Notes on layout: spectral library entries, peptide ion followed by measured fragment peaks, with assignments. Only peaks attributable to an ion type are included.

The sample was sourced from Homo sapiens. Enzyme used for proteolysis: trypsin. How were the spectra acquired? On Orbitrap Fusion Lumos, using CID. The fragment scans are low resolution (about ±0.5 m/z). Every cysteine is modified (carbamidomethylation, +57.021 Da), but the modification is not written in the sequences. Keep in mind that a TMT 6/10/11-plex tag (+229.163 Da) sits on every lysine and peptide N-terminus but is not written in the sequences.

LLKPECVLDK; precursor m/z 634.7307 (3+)
mz:343.16 ab:123 b1
mz:376.17 ab:465 y1
mz:407.30 ab:507 b3^2+
mz:456.28 ab:132 b2
mz:491.19 ab:207 y2
mz:520.34 ab:691 b5^2+
mz:586.38 ab:147 y3-18
mz:600.33 ab:306 b6^2+
mz:604.25 ab:460 y3
mz:605.23 ab:71 y3 13C
mz:628.64 ab:264 precursor-18^3+
mz:649.83 ab:357 b7^2+
mz:703.22 ab:95 y4
mz:706.39 ab:248 b8^2+
mz:723.69 ab:217 y8^2+
mz:763.95 ab:999 b9^2+
mz:780.17 ab:262 y9^2+
mz:813.40 ab:132 b3
mz:863.48 ab:414 y5
mz:864.41 ab:101 y5 13C
mz:1089.36 ab:344 y7
mz:1090.45 ab:102 y7 13C
Match probability: 99%

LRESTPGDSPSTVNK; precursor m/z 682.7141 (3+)
mz:437.80 ab:47 y6^2+
mz:473.23 ab:24 y2-17
mz:490.26 ab:134 y2
mz:543.30 ab:999 b8^2+
mz:577.88 ab:22 b9-18^2+
mz:586.82 ab:96 b9^2+
mz:589.29 ab:50 y3
mz:615.85 ab:35 y10^2+
mz:635.32 ab:21 b10^2+
mz:676.66 ab:49 precursor-18^3+
mz:720.36 ab:49 b12-18^2+
mz:729.38 ab:46 b12^2+
mz:769.89 ab:40 b13-18^2+
mz:777.35 ab:35 y5
mz:836.02 ab:30 b14^2+
mz:874.39 ab:58 y6
mz:875.35 ab:18 y6 13C
mz:961.38 ab:291 y7
mz:962.35 ab:81 y7 13C
mz:1085.38 ab:27 b8
mz:1172.40 ab:29 b9
Match probability: 99%

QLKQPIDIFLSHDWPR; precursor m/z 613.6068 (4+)
mz:355.66 ab:155 y5^2+
mz:399.23 ab:107 y6^2+
mz:414.79 ab:138 b3^2+
mz:458.17 ab:343 y3
mz:478.84 ab:449 b4^2+
mz:573.12 ab:219 y4
mz:574.21 ab:101 y4 13C
mz:585.51 ab:351 y9^2+
mz:641.23 ab:999 b7^2+
mz:665.43 ab:817 b13^3+
mz:698.07 ab:802 b8^2+
mz:710.21 ab:231 y5
mz:762.46 ab:106 b9-18^2+
mz:771.26 ab:560 b9^2+
mz:797.18 ab:410 y6
mz:798.19 ab:136 y6 13C
mz:828.06 ab:241 b10^2+
mz:871.53 ab:164 b11^2+
mz:910.30 ab:142 y7
Match probability: 99%

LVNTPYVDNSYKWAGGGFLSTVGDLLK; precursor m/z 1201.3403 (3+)
mz:556.27 ab:187 b3
mz:602.37 ab:547 y3
mz:657.32 ab:353 b4
mz:774.37 ab:285 y5
mz:926.95 ab:419 b12^2+
mz:1020.07 ab:424 b13^2+
mz:1055.66 ab:720 b14^2+
mz:1061.52 ab:404 y8
mz:1084.08 ab:248 b15^2+
mz:1131.45 ab:587 b8
mz:1132.43 ab:356 b8 13C
mz:1141.16 ab:233 b17^2+
mz:1174.55 ab:277 y9
mz:1214.72 ab:252 b18^2+
mz:1236.64 ab:840 y19^2+
mz:1271.17 ab:470 b19^2+
mz:1293.84 ab:221 y20^2+
mz:1356.20 ab:197 b21-18^2+
mz:1414.81 ab:262 b22^2+
mz:1473.39 ab:909 y23^2+
mz:1492.69 ab:551 y13
mz:1493.74 ab:377 y13 13C
mz:1500.83 ab:999 b24^2+
mz:1523.86 ab:261 y24^2+
mz:1557.35 ab:231 b25^2+
mz:1563.73 ab:272 y14
mz:1581.29 ab:400 y25^2+
mz:1613.94 ab:378 b26^2+
mz:1630.43 ab:417 y26^2+
Match probability: 99%

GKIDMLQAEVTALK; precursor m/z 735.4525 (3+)
mz:376.20 ab:318 y1
mz:436.79 ab:699 b4^2+
mz:489.27 ab:365 y2
mz:558.98 ab:189 b6^2+
mz:560.27 ab:292 y3
mz:561.26 ab:117 y3 13C
mz:622.98 ab:605 b7^2+
mz:658.47 ab:508 b8^2+
mz:661.35 ab:558 y4
mz:662.30 ab:218 y4 13C
mz:714.40 ab:103 b9-17^2+ or b9-18^2+
mz:723.03 ab:999 b9^2+
mz:760.37 ab:272 y5
mz:761.29 ab:109 y5 13C
mz:772.28 ab:441 b10^2+
mz:814.07 ab:261 b11-18^2+
mz:823.04 ab:460 b11^2+
mz:849.56 ab:385 b12-18^2+
mz:858.54 ab:303 b12^2+
mz:889.39 ab:128 y6
mz:890.42 ab:94 y6 13C
mz:915.15 ab:286 b13^2+
mz:960.40 ab:146 y7
mz:961.38 ab:101 y7 13C
mz:1332.55 ab:125 y10
Match probability: 99%